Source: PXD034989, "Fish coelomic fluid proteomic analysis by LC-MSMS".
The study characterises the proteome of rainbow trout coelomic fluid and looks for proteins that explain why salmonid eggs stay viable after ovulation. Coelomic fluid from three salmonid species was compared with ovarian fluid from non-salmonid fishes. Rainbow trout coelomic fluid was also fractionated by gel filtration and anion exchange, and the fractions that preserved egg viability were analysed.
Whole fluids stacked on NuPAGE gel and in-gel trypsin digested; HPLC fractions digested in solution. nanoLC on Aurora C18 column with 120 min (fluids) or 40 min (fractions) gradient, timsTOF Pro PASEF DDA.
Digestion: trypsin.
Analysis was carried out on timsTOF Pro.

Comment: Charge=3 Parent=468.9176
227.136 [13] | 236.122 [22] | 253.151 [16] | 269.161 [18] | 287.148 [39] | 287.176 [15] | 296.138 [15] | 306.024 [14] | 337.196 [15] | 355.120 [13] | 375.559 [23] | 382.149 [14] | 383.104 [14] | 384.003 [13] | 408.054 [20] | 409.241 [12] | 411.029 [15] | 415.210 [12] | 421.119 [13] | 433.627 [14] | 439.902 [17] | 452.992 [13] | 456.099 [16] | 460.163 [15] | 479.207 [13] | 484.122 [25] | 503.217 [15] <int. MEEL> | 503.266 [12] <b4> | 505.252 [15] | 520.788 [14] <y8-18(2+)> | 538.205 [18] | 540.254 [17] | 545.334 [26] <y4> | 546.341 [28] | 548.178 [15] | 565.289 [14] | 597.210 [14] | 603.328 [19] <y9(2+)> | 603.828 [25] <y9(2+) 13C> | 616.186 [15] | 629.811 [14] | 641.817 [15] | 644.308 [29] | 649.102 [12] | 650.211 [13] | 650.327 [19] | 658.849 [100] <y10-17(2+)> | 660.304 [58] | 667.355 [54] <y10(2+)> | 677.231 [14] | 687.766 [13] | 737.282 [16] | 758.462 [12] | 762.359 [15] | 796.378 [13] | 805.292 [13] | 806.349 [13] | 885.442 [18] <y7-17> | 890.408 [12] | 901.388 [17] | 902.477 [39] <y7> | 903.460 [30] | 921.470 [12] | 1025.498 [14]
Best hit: AQFRPMEELKR
Certainty: highly likely, 90%
Elemental formula: C61H101N19O17S
Error: -2.4 ppm
Share of listed intensity explained: 26%